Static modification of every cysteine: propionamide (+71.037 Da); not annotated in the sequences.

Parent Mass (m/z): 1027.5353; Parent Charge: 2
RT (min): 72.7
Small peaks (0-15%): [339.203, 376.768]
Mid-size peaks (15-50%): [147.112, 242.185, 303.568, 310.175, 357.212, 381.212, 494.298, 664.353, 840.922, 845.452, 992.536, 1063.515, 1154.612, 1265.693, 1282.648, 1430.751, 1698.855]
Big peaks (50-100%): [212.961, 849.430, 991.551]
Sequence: LKDPGNFQYPAETVLAYK - 0.99
Formula: C96H144N22O28; Precursor error: +1.9 ppm; Matched intensity: 65%; Backbone bonds with an ion: 9 of 17; From protein: NAD(P)H dehydrogenase [quinone] 1 (NQO1, A0AAA9TJ11); Protein positions: 95-112; Protein's organism: Bos taurus; Order taken from the database: L1-K2, P4-F7, P10-V14
Peak assignments:
147.11  y1+
242.19  b2+
310.18  y2+
339.20  b3-H2O+
357.21  b3+
381.21  y3+
494.30  y4+
840.92  y15-NH3++
849.43  y15++
991.55  y9+
1063.52  b9+
1154.61  y10+
1282.65  y11+

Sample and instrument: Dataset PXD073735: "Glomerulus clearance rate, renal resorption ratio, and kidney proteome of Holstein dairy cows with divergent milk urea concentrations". Sample species: Bos taurus. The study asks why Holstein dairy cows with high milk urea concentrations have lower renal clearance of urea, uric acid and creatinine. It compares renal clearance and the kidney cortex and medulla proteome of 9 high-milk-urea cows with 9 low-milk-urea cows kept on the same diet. Recorded for this sample: strain: German Holstein; material: kidney cortex and medulla; medium: total mixed ration, 15% crude protein. Proteolytic enzyme: trypsin. The instrument was Q Exactive HF.